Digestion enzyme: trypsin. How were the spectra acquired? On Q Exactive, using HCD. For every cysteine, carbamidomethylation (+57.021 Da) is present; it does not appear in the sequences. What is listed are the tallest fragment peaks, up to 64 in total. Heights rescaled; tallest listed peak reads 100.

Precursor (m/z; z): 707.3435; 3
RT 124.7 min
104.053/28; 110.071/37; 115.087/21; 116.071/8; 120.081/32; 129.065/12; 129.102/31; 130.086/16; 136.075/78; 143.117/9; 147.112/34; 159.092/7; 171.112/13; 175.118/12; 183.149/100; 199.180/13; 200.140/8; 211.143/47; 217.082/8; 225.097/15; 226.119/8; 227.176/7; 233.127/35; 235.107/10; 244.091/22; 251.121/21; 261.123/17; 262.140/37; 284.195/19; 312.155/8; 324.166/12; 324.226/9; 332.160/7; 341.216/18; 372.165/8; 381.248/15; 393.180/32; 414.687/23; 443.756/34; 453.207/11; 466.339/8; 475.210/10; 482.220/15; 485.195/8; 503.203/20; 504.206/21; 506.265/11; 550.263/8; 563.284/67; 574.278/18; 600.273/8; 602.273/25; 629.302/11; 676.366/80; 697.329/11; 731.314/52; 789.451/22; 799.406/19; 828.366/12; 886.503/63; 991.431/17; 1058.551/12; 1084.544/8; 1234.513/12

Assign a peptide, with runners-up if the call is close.
MFSHVEPYAGDPILGLMDK
Est. probability: 99%
Competing matches: none found

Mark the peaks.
[(147.11, "y1 +K"), (262.14, "y2 +D"), (393.18, "y3 +M"), (506.27, "y4 +L"), (563.28, "y5 +G"), (676.37, "y6 +L"), (789.45, "y7 +I"), (886.50, "y8 +P"), (443.76, "y8^2"), (1058.55, "y10 +GD"), (503.20, "b4"), (602.27, "b5 +V"), (731.31, "b6 +E"), (828.37, "b7 +P"), (414.69, "b7^2"), (991.43, "b8 +Y"), (1234.51, "b11 +AGD"), (129.10, "y1-H2O"), (130.09, "y1-NH3"), (485.20, "b4-H2O"), (251.12, "a2"), (475.21, "a4"), (574.28, "a5"), (129.07, "int(AG)"), (143.12, "int(LG-CO)"), (171.11, "int(LG)"), (183.15, "int(PI-CO)"), (199.18, "int(IL-CO)"), (211.14, "int(PI)"), (225.10, "int(SH)"), (227.18, "int(IL)"), (233.13, "int(PY-CO)"), (235.11, "int(FS)"), (244.09, "int(AGD)"), (261.12, "int(PY)"), (284.20, "int(ILG)"), (324.17, "int(SHV)"), (324.23, "int(PIL)"), (332.16, "int(PYA)"), (372.17, "int(FSH)"), (381.25, "int(PILG)"), (453.21, "int(SHVE)"), (504.21, "int(PYAGD)"), (104.05, "imm. M"), (110.07, "imm. H"), (120.08, "imm. F"), (136.08, "imm. Y")]